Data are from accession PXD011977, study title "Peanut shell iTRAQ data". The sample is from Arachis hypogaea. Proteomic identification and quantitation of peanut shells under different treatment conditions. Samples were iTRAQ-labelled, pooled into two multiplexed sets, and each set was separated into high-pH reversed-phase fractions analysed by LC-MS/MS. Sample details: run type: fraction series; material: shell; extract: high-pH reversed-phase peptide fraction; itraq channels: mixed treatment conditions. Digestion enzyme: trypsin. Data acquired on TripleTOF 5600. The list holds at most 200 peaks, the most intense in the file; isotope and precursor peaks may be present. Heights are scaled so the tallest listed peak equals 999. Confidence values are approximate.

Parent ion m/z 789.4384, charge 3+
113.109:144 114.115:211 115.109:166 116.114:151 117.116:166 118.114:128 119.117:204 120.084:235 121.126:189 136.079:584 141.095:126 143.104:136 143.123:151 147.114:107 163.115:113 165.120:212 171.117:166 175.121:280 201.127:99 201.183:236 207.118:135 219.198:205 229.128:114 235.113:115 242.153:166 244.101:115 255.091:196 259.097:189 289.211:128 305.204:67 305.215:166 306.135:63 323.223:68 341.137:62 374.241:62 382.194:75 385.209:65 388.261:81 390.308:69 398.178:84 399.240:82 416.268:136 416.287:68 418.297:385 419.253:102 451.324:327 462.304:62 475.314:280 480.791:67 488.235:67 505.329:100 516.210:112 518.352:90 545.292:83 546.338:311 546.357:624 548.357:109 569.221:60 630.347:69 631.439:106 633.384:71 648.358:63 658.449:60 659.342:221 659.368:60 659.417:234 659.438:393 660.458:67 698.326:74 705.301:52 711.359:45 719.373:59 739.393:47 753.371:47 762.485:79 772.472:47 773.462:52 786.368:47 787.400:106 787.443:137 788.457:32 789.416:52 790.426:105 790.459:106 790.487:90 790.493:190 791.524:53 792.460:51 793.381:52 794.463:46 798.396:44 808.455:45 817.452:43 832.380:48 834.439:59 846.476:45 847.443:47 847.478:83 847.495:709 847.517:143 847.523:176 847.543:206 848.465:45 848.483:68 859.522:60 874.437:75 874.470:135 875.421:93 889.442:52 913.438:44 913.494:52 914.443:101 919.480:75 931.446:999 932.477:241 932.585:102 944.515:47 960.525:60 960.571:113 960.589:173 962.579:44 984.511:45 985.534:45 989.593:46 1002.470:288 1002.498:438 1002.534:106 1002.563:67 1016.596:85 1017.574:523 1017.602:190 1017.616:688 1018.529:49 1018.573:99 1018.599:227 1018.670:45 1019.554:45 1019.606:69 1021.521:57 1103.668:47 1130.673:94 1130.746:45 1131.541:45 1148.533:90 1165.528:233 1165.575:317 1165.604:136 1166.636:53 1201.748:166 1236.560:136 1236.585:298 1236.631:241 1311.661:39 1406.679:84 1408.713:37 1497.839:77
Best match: (+304.21)-IGAIMGLGIAYAGSQNEQLR, 0.99
Elemental formula: C96[13C]7H172N29[15N]O31S | Monoisotopic mass: 2365.2731 Da | Precursor mass error: +8.6 ppm | Bond coverage: 16 of 19 | Order not fixed by the main ion series: M5-G6, N16-E17, Q18-L19
Assigned peaks: 113.11 [reporter ion] | 114.12 [reporter ion] | 115.11 [reporter ion] | 116.11 [reporter ion] | 117.12 [reporter ion] | 118.11 [reporter ion] | 119.12 [reporter ion] | 136.08 [imm Y] | 175.12 [y1] | 390.31 [a1] | 399.24 [y3-NH3] | 416.27 [y3] | 418.30 [b1] | 475.31 [b2] | 518.35 [a3] | 546.36 [b3] | 631.44 [a4] | 659.34 [y5] | 659.44 [b4] | 772.47 [b5-H2O] | 787.40 [y6] | 847.50 [b6] | 874.44 [y7] | 913.44 [y8-H2O] | 914.44 [y8-NH3] | 931.45 [y8] | 932.59 [a7] | 960.59 [b7] | 1002.50 [y9] | 1017.60 [b8] | 1130.67 [b9] | 1148.53 [y10-NH3] | 1165.58 [y10] | 1201.75 [b10] | 1236.59 [y11] | 1406.68 [y13]